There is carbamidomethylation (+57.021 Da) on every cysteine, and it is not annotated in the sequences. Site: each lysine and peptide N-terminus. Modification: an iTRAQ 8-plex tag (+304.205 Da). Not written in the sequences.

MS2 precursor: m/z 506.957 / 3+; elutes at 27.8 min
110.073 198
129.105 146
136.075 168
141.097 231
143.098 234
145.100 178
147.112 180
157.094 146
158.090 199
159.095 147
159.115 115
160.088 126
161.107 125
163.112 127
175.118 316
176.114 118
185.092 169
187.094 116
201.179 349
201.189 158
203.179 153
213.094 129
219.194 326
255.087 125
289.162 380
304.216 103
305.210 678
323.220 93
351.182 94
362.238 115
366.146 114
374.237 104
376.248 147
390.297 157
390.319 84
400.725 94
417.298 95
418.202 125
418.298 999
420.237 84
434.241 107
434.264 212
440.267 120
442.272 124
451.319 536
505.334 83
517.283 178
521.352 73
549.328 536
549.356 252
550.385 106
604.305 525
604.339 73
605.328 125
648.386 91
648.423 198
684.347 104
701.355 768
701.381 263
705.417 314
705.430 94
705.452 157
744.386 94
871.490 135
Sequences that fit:
1) IMVGLPSVENR [confident]
Elemental formula: C59[13C]7H115N18[15N]O19S; Residues whose order the peaks leave open: V3-G4, S7-V8
Ion assignments:
418.298 b(1)
701.355 y(6)
305.210 whole tag
549.328 b(2)
604.305 y(5)
289.162 y(2)
175.118 y(1)
158.090 y(1)-NH3
390.297 a(1)
418.202 y(3)
705.430 b(4)
351.182 y(6)(2+)
521.352 a(2)

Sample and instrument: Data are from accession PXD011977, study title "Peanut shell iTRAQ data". In terms of species, the sample is from Arachis hypogaea. Sample conditions: run type: fraction series; material: shell; extract: high-pH reversed-phase peptide fraction; itraq channels: mixed treatment conditions. Peptides were generated by digestion with trypsin. Instrument: TripleTOF 5600.